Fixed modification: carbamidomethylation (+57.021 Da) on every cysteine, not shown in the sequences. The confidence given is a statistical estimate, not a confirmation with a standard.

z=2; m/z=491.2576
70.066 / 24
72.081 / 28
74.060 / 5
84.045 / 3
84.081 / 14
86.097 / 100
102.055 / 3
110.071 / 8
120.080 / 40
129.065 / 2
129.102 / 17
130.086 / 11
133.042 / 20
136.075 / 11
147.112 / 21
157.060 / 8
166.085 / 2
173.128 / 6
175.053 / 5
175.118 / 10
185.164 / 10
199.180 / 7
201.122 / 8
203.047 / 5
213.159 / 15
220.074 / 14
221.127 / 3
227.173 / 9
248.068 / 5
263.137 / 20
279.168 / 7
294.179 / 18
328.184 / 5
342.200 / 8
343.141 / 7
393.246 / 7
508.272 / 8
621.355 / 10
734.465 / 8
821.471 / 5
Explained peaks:
y1 147.112
y2 294.179
y3 393.246
y4 508.272
y5 621.355
y7 821.471
b2 248.068
y1-H2O 129.102
y1-NH3 130.086
b3-H2O 343.141
a1 133.042
a2 220.074
internal SL-CO 173.128
internal LL-CO 199.180
internal SL 201.122
internal LL 227.173
internal LDV 328.184
internal LLD 342.200
Imm-V 72.081
Imm-K-NH3 84.081
Imm-L/I 86.097
Imm-F 120.080
Leading candidate: CSLLDVFK [confident, 99%]
Calculated mass: 980.5001 Da
Precursor error: +0.6 ppm
Matched intensity: 71%
Residues the ladder does not order: none

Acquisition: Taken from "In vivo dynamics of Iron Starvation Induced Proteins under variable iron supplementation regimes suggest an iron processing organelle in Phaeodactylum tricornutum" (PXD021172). This one is from Phaeodactylum tricornutum. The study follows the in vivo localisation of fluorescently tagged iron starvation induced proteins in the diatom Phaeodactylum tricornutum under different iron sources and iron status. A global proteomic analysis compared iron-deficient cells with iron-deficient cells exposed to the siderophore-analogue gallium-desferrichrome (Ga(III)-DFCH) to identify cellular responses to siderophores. Recorded for this sample: material: cells. Protein cleavage by trypsin. The instrument was Q Exactive Plus.